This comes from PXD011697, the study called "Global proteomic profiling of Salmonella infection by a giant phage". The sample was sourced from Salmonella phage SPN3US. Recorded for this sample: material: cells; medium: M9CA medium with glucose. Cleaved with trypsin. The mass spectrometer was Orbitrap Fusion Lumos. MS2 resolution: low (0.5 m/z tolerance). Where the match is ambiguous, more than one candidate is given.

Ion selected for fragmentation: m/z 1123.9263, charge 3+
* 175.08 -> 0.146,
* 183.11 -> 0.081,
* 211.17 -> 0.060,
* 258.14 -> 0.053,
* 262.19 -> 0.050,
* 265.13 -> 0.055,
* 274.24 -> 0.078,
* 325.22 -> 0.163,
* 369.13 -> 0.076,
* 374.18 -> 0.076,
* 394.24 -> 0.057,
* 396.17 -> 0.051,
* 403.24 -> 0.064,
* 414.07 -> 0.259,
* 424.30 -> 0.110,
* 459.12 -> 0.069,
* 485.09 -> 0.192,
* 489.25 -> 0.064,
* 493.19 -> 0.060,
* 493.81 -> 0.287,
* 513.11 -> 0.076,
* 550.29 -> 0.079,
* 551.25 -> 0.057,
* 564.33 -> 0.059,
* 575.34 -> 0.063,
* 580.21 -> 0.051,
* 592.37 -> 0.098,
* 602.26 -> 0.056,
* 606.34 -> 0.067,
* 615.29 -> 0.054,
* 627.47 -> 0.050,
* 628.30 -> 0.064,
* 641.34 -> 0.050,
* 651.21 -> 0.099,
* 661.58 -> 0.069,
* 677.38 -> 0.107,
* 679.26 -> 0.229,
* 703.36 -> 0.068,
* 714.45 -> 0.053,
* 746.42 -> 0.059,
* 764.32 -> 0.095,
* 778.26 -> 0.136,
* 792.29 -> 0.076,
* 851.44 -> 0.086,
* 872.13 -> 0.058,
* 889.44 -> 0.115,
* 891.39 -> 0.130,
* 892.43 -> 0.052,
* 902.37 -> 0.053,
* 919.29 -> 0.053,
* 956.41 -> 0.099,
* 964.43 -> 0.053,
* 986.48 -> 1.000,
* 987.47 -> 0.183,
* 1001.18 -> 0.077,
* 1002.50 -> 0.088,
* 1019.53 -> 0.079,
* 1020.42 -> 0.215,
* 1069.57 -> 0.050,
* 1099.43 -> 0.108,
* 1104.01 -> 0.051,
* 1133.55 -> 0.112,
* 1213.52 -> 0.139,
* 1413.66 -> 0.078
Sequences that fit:
* TYEEQLQSSGLEPAPINVSLNLPPDLYLLR: 0.99
Modified residues: none; Chemical formula: C152H241N37O49; Calculated mass: 3368.7504 Da; Error: +2.0 ppm; Explained intensity: 38%; Bonds covered: 13 of 29; Order not shown by the fragments: T1-Y2, E4-Q5, Q7-V18, S19-L20, Y27-L29
Assignments: 175.08: y1, 564.33: y4, 677.38: y5, 792.29: y6, 889.44: y7, 986.48: y8, 493.81: y8++, 550.29: y9++, 1213.52: y10, 1413.66: y12, 265.13: b2, 394.24: b3, 651.21: b5, 764.32: b6, 987.47: y8 M+1